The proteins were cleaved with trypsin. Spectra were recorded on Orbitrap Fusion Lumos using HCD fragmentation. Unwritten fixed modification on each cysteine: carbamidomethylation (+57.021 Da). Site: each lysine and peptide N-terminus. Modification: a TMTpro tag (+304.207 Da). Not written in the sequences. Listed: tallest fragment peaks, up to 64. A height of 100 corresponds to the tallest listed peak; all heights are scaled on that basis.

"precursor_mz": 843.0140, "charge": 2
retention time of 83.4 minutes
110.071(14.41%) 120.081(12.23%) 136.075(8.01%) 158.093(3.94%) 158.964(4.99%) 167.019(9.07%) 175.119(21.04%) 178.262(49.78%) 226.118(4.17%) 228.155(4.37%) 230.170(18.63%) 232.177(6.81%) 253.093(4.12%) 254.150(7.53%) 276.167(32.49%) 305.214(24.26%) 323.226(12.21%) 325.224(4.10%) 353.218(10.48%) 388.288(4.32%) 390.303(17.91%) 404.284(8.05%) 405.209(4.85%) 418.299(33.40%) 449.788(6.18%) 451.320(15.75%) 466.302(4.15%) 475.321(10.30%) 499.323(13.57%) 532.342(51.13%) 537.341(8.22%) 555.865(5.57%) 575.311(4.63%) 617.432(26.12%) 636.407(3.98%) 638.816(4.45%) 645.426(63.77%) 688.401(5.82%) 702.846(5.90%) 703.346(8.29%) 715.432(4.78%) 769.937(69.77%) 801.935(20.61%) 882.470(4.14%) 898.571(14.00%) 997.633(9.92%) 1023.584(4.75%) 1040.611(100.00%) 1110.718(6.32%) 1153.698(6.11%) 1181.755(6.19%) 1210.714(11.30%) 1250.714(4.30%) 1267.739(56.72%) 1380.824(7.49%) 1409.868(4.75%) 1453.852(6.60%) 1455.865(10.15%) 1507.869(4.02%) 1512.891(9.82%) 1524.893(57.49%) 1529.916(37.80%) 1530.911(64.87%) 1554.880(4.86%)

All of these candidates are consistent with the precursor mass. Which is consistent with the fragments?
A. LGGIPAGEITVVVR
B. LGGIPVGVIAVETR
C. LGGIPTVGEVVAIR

The answer is B, LGGIPVGVIAVETR.

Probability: 90%
Peaks accounted for: 158.093 y1-17, 175.119 y1, 254.150 internal PVG, 276.167 y2, 305.214 cleaved tag, 353.218 internal PVGV, 390.303 a1, 405.209 y3, 418.299 b1, 466.302 internal PVGVI, 475.321 b2, 532.342 b3, 537.341 internal PVGVIA, 575.311 y5, 617.432 a4, 645.426 b4, 688.401 y6, 898.571 b7, 997.633 b8, 1023.584 y10-17, 1040.611 y10, 1110.718 b9, 1153.698 y11, 1181.755 b10, 1210.714 y12, 1250.714 y13-17, 1267.739 y13, 1409.868 b12